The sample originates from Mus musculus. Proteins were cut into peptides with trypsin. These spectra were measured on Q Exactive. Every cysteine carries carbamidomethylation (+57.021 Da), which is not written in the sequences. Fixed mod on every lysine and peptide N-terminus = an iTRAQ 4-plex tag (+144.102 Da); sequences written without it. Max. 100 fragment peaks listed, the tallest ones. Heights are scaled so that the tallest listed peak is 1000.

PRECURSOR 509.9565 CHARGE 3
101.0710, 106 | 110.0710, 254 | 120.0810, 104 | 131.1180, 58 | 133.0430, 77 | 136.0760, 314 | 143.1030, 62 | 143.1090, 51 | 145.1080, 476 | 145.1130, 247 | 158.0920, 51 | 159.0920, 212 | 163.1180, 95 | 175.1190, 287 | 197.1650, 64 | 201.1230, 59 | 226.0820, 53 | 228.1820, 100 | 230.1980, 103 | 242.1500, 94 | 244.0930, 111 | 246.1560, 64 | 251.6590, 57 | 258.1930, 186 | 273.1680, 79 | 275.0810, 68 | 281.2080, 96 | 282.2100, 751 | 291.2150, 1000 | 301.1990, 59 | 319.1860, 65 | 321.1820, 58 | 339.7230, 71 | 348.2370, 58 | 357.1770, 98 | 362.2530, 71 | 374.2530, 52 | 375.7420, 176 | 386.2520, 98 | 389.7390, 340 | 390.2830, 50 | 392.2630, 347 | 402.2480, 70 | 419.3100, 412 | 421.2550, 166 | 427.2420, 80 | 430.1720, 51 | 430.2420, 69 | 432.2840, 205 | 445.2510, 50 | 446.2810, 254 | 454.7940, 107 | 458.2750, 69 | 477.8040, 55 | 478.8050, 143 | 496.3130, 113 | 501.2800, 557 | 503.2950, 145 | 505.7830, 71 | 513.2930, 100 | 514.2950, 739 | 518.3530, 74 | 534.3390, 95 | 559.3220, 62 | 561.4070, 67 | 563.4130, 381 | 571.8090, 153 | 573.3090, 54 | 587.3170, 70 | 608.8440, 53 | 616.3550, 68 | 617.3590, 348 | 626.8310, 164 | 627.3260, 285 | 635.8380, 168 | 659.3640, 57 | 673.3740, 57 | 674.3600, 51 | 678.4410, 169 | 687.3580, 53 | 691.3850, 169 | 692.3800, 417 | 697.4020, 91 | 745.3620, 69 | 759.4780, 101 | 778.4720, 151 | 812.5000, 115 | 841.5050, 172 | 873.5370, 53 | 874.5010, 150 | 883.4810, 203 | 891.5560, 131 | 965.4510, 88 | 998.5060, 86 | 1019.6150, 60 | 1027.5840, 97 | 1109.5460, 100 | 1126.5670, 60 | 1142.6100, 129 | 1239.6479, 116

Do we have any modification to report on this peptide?
Negative.

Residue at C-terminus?
Lysine (K).

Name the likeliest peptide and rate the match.
  IQDWYDKK - very high

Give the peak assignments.
mz,ion
101.07,immonium Q
136.08,immonium Y
145.11,cleaved tag
159.09,immonium W
230.20,a1
244.09,internal QD
258.19,b1
282.21,y2++
291.22,y1
339.72,y3++
386.25,b2
421.26,y4++
430.17,internal QDW
501.28,b3
505.78,y5-NH3++
514.30,y5++
563.41,y2
571.81,y6++
626.83,y7-H2O++
627.33,y7-NH3++
635.84,y7++
659.36,a4
678.44,y3
687.36,b4
841.51,y4
965.45,b6
1027.58,y5
1142.61,y6

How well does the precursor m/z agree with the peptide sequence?
The calculated m/z is 509.9559, so the error is +1.2 ppm.

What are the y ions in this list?
y1, y2, y3, y4, y5, y6 and y7.

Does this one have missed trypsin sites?
Total missed: 1 (after K7).